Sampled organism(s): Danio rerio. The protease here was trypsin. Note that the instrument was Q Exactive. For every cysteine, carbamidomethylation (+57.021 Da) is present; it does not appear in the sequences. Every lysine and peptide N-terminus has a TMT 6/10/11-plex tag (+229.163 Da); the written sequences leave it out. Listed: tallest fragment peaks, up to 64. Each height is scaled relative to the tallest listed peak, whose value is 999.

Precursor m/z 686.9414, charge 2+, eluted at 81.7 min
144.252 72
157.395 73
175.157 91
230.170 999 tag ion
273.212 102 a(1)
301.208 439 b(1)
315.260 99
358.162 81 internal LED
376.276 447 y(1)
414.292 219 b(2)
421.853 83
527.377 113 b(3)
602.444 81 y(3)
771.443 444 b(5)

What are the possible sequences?
AILEDIIK [0.99]

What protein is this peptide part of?
Long-chain-fatty-acid--CoA ligase 1b isoform X1 (acsl1b, A0AC58H651), residues 632 to 639.